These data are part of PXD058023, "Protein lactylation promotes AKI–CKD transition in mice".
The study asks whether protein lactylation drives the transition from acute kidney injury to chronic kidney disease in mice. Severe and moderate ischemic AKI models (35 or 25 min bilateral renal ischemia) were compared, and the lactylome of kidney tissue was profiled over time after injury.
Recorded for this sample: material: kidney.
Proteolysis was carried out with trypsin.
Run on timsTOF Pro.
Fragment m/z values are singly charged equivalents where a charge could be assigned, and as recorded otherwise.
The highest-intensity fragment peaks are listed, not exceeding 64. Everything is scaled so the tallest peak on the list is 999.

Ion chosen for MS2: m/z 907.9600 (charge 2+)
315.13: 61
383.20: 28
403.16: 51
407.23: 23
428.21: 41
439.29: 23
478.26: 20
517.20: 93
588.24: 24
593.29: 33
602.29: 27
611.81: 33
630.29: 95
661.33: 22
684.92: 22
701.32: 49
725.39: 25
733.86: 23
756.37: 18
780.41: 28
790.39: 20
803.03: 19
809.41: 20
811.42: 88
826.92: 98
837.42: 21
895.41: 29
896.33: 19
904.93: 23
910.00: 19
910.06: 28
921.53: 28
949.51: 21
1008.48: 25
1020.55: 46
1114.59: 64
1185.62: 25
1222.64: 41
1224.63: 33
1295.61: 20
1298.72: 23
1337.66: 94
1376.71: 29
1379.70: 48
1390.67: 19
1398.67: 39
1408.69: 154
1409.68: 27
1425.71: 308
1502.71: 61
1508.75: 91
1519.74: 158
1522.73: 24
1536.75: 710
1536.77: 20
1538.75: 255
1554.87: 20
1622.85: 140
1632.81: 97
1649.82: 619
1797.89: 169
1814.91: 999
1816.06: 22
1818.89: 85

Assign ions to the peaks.
407.23 = y3; 478.26 = y4; 593.29 = y5; 1114.59 = y9; 1185.62 = y10; 1298.72 = y11; 403.16 = b3; 517.20 = b4; 630.29 = b5; 701.32 = b6; 895.41 = b8; 1008.48 = b9; 1222.64 = b10; 611.81 = b10++; 1337.66 = b11; 1408.69 = b12; 1536.75 = b13; 1649.82 = b14; 790.39 = y6-NH3; 1390.67 = b12-H2O; 1519.74 = b13-NH3; 1632.81 = b14-NH3; 602.29 = a5; 1508.75 = a13; 1814.91 = precursor; 315.13 = int DAQ; 428.21 = int ENIA

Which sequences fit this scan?
LC[Carbamidomethyl]ENIAGHLK[hydroxyisobutyryl]DAQLF 0.90

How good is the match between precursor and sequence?
Referenced to the computed m/z of 907.9589, the error is +1.2 ppm.

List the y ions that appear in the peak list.
y3, y4, y5, y9, y10 and y11.

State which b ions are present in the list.
b3, b4, b5, b6, b8, b9, b10, b11, b12, b13 and b14.

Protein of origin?
Catalase (Cat, P24270), residues 459 to 473 (not unique: other genes encoding it, 1).